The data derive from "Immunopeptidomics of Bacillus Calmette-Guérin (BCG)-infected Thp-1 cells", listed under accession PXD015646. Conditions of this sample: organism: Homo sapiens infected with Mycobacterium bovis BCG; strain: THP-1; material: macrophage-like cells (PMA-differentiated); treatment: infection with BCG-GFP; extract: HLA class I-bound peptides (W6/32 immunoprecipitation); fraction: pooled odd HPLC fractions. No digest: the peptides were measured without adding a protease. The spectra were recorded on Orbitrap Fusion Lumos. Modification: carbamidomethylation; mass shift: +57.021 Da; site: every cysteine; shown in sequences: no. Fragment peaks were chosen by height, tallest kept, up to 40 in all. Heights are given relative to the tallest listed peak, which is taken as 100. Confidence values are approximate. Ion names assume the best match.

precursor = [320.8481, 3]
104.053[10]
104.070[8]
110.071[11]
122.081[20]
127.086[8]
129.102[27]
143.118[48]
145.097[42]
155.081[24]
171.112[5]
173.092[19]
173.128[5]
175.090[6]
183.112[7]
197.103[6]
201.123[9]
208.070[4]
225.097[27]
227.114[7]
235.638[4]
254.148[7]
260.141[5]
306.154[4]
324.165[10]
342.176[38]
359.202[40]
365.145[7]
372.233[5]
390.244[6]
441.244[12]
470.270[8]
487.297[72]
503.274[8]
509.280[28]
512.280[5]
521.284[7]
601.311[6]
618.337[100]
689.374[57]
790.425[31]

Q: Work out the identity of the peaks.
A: 359.202 y3 +SRP, 487.297 y4 +K, 618.337 y5 +M, 790.425 y7 +TA, 171.112 b2 +AV, 342.176 y3-NH3, 470.270 y4-NH3, 235.638 y4-NH3^2, 601.311 y5-NH3, 254.148 b3-H2O, 143.118 a2, 145.097 internal TA-CO, 155.081 internal TA-H2O, 173.092 internal TA, 173.128 internal VT-CO, 183.112 internal VT-H2O, 201.123 internal VT, 260.141 internal MK, 372.233 internal KSR, 503.274 internal MKSR, 104.053 immonium M

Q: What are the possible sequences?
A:
1. AVTAMKSRP (secure)